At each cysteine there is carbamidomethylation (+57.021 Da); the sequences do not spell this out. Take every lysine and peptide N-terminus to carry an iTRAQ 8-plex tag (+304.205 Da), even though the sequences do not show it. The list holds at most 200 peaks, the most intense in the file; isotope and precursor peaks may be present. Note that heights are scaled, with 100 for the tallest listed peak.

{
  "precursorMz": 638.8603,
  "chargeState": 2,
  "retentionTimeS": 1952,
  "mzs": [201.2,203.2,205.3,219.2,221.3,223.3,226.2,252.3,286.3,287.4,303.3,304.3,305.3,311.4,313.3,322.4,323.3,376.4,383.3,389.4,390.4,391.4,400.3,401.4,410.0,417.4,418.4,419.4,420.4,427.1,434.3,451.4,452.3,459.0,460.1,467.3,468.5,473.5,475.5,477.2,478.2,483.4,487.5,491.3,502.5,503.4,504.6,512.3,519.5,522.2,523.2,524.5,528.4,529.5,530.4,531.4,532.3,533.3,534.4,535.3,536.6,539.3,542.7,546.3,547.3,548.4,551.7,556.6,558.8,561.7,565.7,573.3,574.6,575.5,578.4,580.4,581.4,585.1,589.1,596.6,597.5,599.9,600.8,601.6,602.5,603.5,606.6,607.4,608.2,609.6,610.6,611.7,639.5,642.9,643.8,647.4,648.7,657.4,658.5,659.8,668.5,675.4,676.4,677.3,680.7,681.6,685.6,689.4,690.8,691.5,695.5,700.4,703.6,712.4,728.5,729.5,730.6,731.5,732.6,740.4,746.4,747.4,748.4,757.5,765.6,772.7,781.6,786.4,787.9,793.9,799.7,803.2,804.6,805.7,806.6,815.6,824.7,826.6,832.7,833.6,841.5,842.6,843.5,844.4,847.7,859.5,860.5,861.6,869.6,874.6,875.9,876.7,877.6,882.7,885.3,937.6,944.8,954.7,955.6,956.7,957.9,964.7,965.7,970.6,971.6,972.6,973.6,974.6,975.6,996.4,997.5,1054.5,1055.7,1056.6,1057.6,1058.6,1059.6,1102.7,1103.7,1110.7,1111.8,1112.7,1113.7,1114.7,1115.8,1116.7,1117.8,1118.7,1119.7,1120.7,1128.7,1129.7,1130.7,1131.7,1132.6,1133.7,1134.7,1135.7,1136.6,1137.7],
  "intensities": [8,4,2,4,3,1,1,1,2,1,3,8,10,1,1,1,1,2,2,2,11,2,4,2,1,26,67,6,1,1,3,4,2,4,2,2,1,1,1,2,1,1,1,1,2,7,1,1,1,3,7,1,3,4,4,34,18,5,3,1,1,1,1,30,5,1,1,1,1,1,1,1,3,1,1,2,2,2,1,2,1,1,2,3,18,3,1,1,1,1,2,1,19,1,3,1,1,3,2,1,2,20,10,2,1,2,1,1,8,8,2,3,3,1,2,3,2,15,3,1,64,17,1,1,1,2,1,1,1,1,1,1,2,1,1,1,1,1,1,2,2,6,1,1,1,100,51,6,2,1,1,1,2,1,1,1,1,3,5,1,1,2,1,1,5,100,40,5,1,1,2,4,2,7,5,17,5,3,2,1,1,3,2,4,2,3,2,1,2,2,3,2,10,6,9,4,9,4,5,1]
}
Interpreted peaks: 303.3 y2 +QR, 417.4 y3 +N, 546.3 y4 +E, 675.4 y5 +E, 746.4 y6 +A, 859.5 y7 +L, 418.4 b1 +L, 531.4 b2 +L, 602.5 b3 +A, 731.5 b4 +E, 974.6 b6 +EN, 1102.7 b7 +Q, 400.3 y3-NH3, 528.4 y4-H2O, 657.4 y5-H2O, 729.5 y6-NH3, 390.4 a1, 503.4 a2, 574.6 a3, 419.4 b1+i, 547.3 y4+i, 603.5 b3+i, 676.4 y5+i, 732.6 b4+i, 747.4 y6+i, 975.6 b6+i, 1103.7 b7+i
Sequences that fit:
  LLAEENQR, confident, 99%
Molecular formula: C47[13C]7H93N16[15N]O18
Theoretical neutral mass: 1275.7090 Da
Matched intensity: 42%
Bond coverage: 7 of 7

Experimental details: The sample was sourced from Rattus rattus. Experimental condition: material: INS-1E insulinoma cells; strain: INS-1E. Proteins were digested with trypsin. Acquisition details: instrument LTQ Orbitrap Velos, fragmentation CID. Fragments were measured at unit resolution, so match them within 0.5 m/z.